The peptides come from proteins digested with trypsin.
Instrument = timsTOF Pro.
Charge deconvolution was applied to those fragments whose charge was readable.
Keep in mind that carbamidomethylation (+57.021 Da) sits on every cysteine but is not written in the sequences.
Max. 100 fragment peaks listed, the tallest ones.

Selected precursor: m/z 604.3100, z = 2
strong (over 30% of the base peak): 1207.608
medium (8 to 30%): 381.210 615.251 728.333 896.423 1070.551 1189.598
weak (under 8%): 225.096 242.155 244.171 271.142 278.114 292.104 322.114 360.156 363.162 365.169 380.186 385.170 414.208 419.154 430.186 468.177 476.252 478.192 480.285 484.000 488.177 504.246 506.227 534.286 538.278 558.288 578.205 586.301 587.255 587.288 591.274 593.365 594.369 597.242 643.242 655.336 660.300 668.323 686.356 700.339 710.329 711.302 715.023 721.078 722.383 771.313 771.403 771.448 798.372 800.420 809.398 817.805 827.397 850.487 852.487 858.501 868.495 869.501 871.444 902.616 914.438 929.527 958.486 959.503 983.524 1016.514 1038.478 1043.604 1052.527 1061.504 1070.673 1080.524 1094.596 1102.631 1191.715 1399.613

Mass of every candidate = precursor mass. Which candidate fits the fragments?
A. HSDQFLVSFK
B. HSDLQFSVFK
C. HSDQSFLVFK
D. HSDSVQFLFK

A, i.e. HSDQFLVSFK.

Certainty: firm
Ions assigned:
mz,ion
225.096,b(2)
322.114,b(3)-H2O
381.210,y(3)
414.208,b(7)^2+
468.177,b(4)
478.192,internal-SDQF
480.285,y(4)
504.246,internal-DQFL
587.255,a(5)
593.365,y(5)
597.242,b(5)-H2O
615.251,b(5)
700.339,a(6)
710.329,b(6)-H2O
711.302,b(6)-NH3
728.333,b(6)
809.398,b(7)-H2O
827.397,b(7)
850.487,y(7)-H2O
868.495,y(7)
896.423,b(8)-H2O
914.438,b(8)
983.524,y(8)
1052.527,y(9)-H2O
1061.504,b(9)
1070.551,y(9)
1207.608,precursor